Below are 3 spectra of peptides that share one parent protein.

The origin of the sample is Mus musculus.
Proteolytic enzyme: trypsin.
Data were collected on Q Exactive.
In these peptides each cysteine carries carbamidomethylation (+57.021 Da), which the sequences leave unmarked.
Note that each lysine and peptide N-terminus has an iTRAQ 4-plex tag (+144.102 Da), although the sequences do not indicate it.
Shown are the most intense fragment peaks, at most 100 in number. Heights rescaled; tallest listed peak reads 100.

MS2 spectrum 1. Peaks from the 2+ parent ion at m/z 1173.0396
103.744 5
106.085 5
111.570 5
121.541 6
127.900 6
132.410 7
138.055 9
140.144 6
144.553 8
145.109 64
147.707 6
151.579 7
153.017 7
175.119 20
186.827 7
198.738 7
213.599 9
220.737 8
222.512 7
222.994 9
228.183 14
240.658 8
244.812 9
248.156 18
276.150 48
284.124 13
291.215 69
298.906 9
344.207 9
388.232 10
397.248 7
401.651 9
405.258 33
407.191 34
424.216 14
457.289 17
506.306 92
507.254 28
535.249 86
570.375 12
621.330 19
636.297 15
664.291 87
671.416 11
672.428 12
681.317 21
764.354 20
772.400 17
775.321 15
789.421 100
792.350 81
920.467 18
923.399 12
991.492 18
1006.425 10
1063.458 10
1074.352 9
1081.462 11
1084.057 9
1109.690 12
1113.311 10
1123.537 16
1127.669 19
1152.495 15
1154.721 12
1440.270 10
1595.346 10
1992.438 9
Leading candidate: MMQEQMTGAAMAMPADTNK
Certainty: 99%
Peak labels: 291.215 y1; 405.258 y2; 506.306 y3; 621.330 y4; 789.421 y6; 920.467 y7; 991.492 y8; 276.150 b1; 407.191 b2; 535.249 b3; 664.291 b4; 792.350 b5; 923.399 b6; 1081.462 b8; 1152.495 b9; 388.232 y2-NH3; 772.400 y6-NH3; 775.321 b5-NH3; 1006.425 b7-H2O; 1063.458 b8-H2O; 248.156 a1; 507.254 a3; 636.297 a4; 764.354 a5; 284.124 internal PAD; 145.109 intact tag

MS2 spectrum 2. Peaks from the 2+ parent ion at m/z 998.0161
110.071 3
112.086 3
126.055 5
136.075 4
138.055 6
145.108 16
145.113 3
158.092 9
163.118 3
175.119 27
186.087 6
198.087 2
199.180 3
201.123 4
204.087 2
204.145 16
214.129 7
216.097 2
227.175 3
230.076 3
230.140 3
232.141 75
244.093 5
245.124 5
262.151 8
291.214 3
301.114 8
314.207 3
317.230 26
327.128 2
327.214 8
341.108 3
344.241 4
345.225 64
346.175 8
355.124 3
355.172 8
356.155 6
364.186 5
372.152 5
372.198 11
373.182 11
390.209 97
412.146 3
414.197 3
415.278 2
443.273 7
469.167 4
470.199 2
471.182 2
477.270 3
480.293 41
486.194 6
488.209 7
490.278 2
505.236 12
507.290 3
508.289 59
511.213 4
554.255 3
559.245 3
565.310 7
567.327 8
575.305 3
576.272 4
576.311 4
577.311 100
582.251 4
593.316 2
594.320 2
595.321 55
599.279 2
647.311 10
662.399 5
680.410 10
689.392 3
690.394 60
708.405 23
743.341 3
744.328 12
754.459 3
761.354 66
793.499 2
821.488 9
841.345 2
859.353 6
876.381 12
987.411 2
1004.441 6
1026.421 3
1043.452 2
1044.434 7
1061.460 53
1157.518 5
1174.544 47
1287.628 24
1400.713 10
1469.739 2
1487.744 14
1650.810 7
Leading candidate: SIYSLILGQDNAADQSR
Certainty: 99%
Peak labels: 175.119 y1; 262.151 y2; 390.209 y3; 505.236 y4; 576.272 y5; 647.311 y6; 761.354 y7; 876.381 y8; 1004.441 y9; 1061.460 y10; 1174.544 y11; 1287.628 y12; 1400.713 y13; 1487.744 y14; 1650.810 y15; 232.141 b1; 345.225 b2; 508.289 b3; 595.321 b4; 708.405 b5; 821.488 b6; 158.092 y1-NH3; 245.124 y2-NH3; 372.198 y3-H2O; 373.182 y3-NH3; 488.209 y4-NH3; 559.245 y5-NH3; 743.341 y7-H2O; 744.328 y7-NH3; 859.353 y8-NH3; 987.411 y9-NH3; 1043.452 y10-H2O; 1044.434 y10-NH3; 1157.518 y11-NH3; 1469.739 y14-H2O; 327.214 b2-H2O; 490.278 b3-H2O; 577.311 b4-H2O; 690.394 b5-H2O; 204.145 a1; 317.230 a2; 480.293 a3; 567.327 a4; 680.410 a5; 793.499 a6; 186.087 internal GQ; 198.087 internal QS-H2O; 199.180 internal LI-CO; 201.123 internal SL; 216.097 internal QS; 227.175 internal LI; 230.076 internal DN; 244.093 internal QD; 301.114 internal GQD; 314.207 internal SLI; 346.175 internal IYS-H2O; 364.186 internal IYS; 372.152 internal DNAA; 414.197 internal LGQD; 477.270 internal IYSL; 112.086 Imm-R-NH3; 136.075 Imm-Y; 145.108 intact tag

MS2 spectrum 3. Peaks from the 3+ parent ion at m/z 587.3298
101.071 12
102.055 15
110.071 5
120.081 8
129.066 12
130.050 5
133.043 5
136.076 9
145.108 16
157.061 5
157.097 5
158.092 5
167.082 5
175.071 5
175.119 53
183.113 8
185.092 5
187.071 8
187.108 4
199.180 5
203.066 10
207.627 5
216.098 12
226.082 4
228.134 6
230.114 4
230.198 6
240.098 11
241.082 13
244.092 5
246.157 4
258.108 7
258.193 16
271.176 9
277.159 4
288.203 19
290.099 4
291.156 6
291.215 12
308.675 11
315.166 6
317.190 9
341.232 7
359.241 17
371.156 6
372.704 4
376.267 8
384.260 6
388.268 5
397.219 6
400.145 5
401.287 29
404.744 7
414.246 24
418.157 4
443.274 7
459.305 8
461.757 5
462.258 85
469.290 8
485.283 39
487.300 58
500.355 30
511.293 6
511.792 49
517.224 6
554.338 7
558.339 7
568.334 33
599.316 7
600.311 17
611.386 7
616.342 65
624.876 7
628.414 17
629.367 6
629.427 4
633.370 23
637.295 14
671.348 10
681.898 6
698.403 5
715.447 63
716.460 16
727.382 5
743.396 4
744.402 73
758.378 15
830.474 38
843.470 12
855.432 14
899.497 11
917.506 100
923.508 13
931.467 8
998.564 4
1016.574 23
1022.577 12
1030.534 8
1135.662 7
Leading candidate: LTQEQVSDSQVLIR
Certainty: 99%
Peak labels: 175.119 y1; 288.203 y2; 401.287 y3; 500.355 y4; 628.414 y5; 715.447 y6; 830.474 y7; 917.506 y8; 1016.574 y9; 258.193 b1; 359.241 b2; 487.300 b3; 616.342 b4; 744.402 b5; 843.470 b6; 158.092 y1-NH3; 271.176 y2-NH3; 384.260 y3-NH3; 611.386 y5-NH3; 899.497 y8-H2O; 998.564 y9-H2O; 341.232 b2-H2O; 469.290 b3-H2O; 599.316 b4-NH3; 230.198 a1; 459.305 a3; 175.071 internal SD-CO; 187.108 internal VS; 203.066 internal SD; 216.098 internal SQ; 228.134 internal QV; 230.114 internal TQ; 240.098 internal QE-H2O; 258.108 internal QE; 290.099 internal SDS; 315.166 internal QVS; 418.157 internal SDSQ; 101.071 Imm-Q; 102.055 Imm-E; 145.108 intact tag

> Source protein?
ER membrane protein complex subunit 3 (Emc3, Q99KI3).

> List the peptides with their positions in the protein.
LTQEQVSDSQVLIR (44-57), SIYSLILGQDNAADQSR (181-197), MMQEQMTGAAMAMPADTNK (198-216).

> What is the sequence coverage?
Out of 261 residues, 50; that is 19%.